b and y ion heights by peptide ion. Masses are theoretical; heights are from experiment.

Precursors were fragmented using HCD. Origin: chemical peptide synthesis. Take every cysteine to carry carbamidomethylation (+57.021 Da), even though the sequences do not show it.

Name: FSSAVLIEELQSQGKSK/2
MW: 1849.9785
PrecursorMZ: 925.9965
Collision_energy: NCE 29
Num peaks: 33
147.113 6 y1
234.145 14 y2
235.108 8 b2
322.140 4 b3
362.240 4 y3
393.177 24 b4
419.261 18 y4
492.245 33 b5
547.320 8 y5
567.293 2 y10^2
605.329 24 b6
623.836 6 y11^2
634.352 27 y6
680.378 18 y12^2
718.413 10 b7
729.912 12 y13^2
762.410 16 y7
765.430 8 y14^2
808.946 16 y15^2
847.456 6 b8
852.462 8 y16^2
852.944 4 b16^2
875.495 24 y8
976.499 6 b9
1004.537 31 y9
1089.583 6 b10
1133.580 100 y10
1246.664 82 y11
1304.673 2 b12
1359.748 84 y12
1458.816 22 y13
1529.853 4 y14
1704.880 4 b16

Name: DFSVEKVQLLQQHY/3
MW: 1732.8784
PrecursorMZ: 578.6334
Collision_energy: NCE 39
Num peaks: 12
182.081 4 y1
263.103 43 b2
319.140 100 y2
350.135 13 b3
447.199 13 y3
575.257 13 y4
578.827 9 y9^2
688.341 22 y5
801.425 17 y6
929.484 13 y7
1028.552 17 y8
1156.647 4 y9

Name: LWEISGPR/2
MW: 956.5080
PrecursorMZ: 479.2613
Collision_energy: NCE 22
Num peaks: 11
272.172 27 y2
300.171 56 b2
329.193 10 y3
416.225 25 y4
422.719 10 y7^2
429.213 20 b3
529.309 28 y5
542.297 4 b4
629.329 2 b5
658.352 100 y6
844.431 10 y7

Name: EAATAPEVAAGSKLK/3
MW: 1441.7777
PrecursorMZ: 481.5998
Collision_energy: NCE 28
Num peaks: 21
147.113 2 y1
201.087 5 b2
260.197 1 y2
302.195 3 y6^2
337.713 4 y7^2
387.248 1 y8^2
444.209 2 b5
451.769 2 y9^2
475.324 1 y4
500.295 100 y10^2
532.345 13 y5
535.814 42 y11^2
586.338 16 y12^2
603.382 14 y6
621.856 13 y13^2
657.375 2 y14^2
670.304 3 b7
674.420 19 y7
773.488 10 y8
902.531 5 y9
999.583 7 y10

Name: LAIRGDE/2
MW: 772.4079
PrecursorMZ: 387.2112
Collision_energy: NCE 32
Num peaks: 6
148.060 8 y1
185.128 9 b2
476.210 9 y4
589.294 68 y5
626.362 4 b6
660.331 100 y6

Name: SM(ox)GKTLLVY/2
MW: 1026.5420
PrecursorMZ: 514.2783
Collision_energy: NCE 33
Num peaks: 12
182.081 100 y1
235.075 12 b2
281.150 30 y2
292.096 3 b3
317.665 3 b6^2
374.207 9 b7^2
420.191 7 b4
521.239 6 b5
634.323 35 b6
747.407 90 b7
793.482 5 y7
846.475 19 b8

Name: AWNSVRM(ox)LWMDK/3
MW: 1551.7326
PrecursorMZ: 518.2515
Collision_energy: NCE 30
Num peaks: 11
147.113 13 y1
258.124 21 b2
262.140 13 y2
372.167 1 b3
393.180 5 y3
498.244 2 y7^2
547.778 6 y8^2
579.260 2 y4
591.294 18 y9^2
648.315 100 y10^2
741.355 22 y11^2